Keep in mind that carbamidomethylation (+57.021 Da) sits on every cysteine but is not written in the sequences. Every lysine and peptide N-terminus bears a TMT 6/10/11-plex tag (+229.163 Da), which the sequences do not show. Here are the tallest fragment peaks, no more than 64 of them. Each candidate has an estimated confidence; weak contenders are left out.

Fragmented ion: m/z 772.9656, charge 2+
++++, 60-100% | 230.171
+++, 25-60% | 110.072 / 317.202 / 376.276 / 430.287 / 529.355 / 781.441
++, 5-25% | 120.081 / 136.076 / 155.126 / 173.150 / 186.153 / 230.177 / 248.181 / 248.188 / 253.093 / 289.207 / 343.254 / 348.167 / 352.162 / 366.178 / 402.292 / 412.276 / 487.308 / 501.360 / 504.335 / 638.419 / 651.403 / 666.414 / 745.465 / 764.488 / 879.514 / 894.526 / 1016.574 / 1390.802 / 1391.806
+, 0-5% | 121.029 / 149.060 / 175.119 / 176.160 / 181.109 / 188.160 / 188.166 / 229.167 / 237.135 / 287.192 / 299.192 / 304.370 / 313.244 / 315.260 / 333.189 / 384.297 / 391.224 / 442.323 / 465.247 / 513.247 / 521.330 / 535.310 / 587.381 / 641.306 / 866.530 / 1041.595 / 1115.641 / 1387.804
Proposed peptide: SLVHDLFQK
Estimated probability: 0.99
Formula: C66[13C]8H119N15[15N]2O18
Explained intensity: 77%
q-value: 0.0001
Protein's organism: Homo sapiens
Precursor neutral mass: 1543.917 Da
Residues the ladder does not order: none
Fragment ions: imm. H 110.072 | imm. F 120.081 | cleaved tag 230.171 | VH internal 237.135 | HD internal 253.093 | a1 289.207 | b1 317.202 | VHD internal 352.162 | HDL internal 366.178 | y1 376.276 | b5++ 391.224 | a2 402.292 | b2-H2O 412.276 | b2 430.287 | LVHD internal 465.247 | y2-NH3 487.308 | a3 501.360 | y2 504.335 | HDLF internal 513.247 | b3 529.355 | a4 638.419 | y3 651.403 | b4 666.414 | y4 764.488 | b5 781.441 | a6 866.530 | y5 879.514 | b6 894.526 | y6 1016.574 | b7 1041.595 | y7 1115.641

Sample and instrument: The sample comes from Homo sapiens. Sample conditions: run type: fraction series; material: cells; fraction: 8. Protease used: trypsin. Acquired on Q Exactive HF with HCD.